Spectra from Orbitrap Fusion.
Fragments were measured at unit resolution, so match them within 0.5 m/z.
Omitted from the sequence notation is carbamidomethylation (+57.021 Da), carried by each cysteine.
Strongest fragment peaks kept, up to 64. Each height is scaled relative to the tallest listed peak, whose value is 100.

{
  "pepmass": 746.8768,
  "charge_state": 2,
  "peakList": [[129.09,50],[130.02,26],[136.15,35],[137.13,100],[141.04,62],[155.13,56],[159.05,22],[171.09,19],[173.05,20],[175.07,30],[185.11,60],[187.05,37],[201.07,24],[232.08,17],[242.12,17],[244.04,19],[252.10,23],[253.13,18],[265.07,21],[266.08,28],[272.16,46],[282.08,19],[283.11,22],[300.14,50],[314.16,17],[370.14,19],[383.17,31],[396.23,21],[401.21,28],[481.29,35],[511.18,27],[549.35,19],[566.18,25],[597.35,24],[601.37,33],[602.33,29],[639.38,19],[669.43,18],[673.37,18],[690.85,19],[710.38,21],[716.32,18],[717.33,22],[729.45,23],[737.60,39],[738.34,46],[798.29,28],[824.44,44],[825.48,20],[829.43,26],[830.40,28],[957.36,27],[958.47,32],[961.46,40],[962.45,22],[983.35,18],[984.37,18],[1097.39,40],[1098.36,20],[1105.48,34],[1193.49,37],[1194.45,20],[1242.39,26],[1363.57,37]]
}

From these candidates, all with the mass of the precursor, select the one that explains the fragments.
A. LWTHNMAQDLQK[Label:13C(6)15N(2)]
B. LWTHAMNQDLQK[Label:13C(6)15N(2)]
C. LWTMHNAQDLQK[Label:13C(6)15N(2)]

C: LWTMHNAQDLQK[Label:13C(6)15N(2)]. Matches (b and y ions) = 13 for A, 12 for B and 16 for C.

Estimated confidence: confident, 99%
Assignments:
ion	m/z
y(1)-H2O+	137.13
y(1)+	155.13
immonium W	159.05
y(2)-H2O+	265.07
y(2)-NH3+	266.08
a(2)+	272.16
b(2)-H2O+	282.08
y(2)+	283.11
b(2)+	300.14
b(3)-H2O+	383.17
y(3)+	396.23
b(3)+	401.21
y(8)++	481.29
y(4)+	511.18
b(9)++	549.35
y(5)+	639.38
b(5)+	669.43
y(6)+	710.38
p-H2O++	737.60
y(7)+	824.44
y(7)+ isotope	825.48
y(8)+	961.46
y(8)+ isotope	962.45
b(9)+	1097.39
b(9)+ isotope	1098.36
y(10)+	1193.49
y(10)+ isotope	1194.45